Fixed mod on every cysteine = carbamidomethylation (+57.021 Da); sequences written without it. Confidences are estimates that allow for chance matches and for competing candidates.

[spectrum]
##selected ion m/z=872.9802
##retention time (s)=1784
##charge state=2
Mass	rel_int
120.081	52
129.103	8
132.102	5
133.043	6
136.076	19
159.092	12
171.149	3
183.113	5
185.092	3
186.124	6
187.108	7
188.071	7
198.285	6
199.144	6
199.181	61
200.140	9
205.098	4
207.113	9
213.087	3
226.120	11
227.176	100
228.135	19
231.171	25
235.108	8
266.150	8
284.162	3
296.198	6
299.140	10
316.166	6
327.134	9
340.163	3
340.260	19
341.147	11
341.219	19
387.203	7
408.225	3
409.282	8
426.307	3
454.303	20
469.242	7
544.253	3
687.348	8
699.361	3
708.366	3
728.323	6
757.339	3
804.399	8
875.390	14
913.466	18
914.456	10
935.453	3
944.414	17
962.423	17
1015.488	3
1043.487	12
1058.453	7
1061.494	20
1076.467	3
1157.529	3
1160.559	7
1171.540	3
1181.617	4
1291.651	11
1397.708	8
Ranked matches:
  ILLNPQDKDGSFSVVI (confidence 85%)
  none of these (confidence 15%)
Modified residues: none | Mass error: +2.9 ppm | Explained intensity: 58% | Bond coverage: 7 of 15 | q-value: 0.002 | Organism: Homo sapiens | Specificity: one end was not made by the enzyme
Peak annotations: [(120.081, "Imm-F"), (132.102, "y1"), (171.149, "internal VV-CO"), (187.108, "internal SV"), (199.144, "internal VV"), (199.181, "a2"), (200.140, "internal LN-CO"), (207.113, "internal SF-CO"), (226.120, "internal PQ"), (227.176, "b2"), (228.135, "internal LN"), (231.171, "y2"), (235.108, "internal SF"), (340.163, "internal NPQ"), (340.260, "b3"), (341.147, "internal PQD"), (341.219, "internal LLN"), (426.307, "a4"), (454.303, "b4"), (469.242, "internal PQDK"), (699.361, "b13-H2O²⁺"), (708.366, "b13²⁺"), (1181.617, "b11"), (1291.651, "y12"), (1397.708, "b13-H2O")]

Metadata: In terms of species, the sample is from Homo sapiens. Conditions of this sample: material: sputum. Proteolytic enzyme: trypsin. Spectra were acquired on Q Exactive HF.